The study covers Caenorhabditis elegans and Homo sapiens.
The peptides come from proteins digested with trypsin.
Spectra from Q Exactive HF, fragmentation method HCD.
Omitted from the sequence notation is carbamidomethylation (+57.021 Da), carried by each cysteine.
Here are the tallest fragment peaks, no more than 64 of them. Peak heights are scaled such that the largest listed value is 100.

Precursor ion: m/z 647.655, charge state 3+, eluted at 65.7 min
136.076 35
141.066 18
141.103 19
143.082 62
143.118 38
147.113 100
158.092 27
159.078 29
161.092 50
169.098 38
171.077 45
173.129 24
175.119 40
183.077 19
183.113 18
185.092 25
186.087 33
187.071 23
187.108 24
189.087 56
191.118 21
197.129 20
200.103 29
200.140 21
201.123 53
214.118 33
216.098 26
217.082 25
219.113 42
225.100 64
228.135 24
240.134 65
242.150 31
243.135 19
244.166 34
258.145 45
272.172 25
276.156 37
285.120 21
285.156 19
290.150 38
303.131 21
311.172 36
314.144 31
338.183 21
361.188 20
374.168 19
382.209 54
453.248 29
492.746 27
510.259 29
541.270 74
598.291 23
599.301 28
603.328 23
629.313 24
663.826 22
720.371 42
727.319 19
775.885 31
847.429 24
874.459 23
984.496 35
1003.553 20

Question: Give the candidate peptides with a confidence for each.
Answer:
- STNAQLEGGVHSLHSFEK: 0.99

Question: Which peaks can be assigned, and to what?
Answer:
* 147.11 = y1 +K
* 276.16 = y2 +E
* 510.26 = y4 +SF
* 847.43 = y7 +SLH
* 984.50 = y8 +H
* 492.75 = y8^2
* 599.30 = y11^2 +GGV
* 663.83 = y12^2 +E
* 720.37 = y13^2 +L
* 189.09 = b2 +ST
* 303.13 = b3 +N
* 374.17 = b4 +A
* 258.15 = y2-H2O
* 629.31 = y5-H2O
* 775.89 = y14-NH3^2
* 171.08 = b2-H2O
* 285.12 = b3-H2O
* 598.29 = b6-NH3
* 727.32 = b7-NH3
* 161.09 = a2
* 214.12 = int GGV
* 314.14 = int NAQ
* 338.18 = int HSL

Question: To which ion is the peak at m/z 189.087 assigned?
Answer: The ion at m/z 189.087 is b2, corresponding to the first 2 residues (ST), charge 1+.